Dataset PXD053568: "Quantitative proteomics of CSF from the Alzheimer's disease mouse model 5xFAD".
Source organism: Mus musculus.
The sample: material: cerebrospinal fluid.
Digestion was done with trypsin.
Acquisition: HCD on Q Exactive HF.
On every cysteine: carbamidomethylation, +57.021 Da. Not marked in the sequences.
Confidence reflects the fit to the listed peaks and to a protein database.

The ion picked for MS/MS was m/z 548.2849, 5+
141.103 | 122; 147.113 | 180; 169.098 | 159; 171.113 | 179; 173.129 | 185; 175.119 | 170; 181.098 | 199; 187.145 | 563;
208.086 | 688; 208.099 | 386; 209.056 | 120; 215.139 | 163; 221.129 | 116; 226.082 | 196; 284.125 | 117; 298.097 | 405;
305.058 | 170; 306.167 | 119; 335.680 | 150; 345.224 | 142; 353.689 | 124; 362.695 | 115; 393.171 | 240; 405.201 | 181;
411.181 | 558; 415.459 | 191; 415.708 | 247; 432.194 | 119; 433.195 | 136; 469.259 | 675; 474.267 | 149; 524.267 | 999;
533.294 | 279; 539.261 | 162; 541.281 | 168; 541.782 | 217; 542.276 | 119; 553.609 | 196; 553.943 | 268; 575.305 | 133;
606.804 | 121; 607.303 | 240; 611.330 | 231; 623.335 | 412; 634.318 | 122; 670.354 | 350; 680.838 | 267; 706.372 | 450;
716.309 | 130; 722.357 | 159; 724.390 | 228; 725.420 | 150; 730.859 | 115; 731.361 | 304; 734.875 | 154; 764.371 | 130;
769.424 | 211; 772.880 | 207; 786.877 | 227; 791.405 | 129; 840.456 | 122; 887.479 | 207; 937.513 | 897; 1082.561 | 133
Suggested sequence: HCLLVTLASHHPADFTPAVHASLDK
Conf.: 0.99
Modifications: only the fixed ones | Molecular formula: C122H189N35O35S | Monoisotopic mass: 2736.3806 Da | Mass error: +2.7 ppm | Share of listed intensity explained: 51% | Cleavages seen: 13 of 24 | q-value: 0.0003 | Cleavage: one end was not made by the enzyme | Stretches of unproven order: H1-C2, A8-H11, P12-T16, A21-D24
Labelled peaks:
internal-PA-CO: 141.103
y1+: 147.113
internal-PA: 169.098
internal-AV: 171.113
internal-TL-CO: 187.145
internal-TL: 215.139
internal-PAD: 284.125
b2+: 298.097
y6++: 335.680
b6-H2O++: 353.689
b6++: 362.695
b3-H2O+: 393.171
b3+: 411.181
internal-ASHH: 433.195
y9++: 469.259
b4+: 524.267
y5+: 533.294
b5+: 623.335
y18+++: 634.318
y6+: 670.354
b6-H2O+: 706.372
y14++: 734.875
y7+: 769.424
y8+: 840.456
y9+: 937.513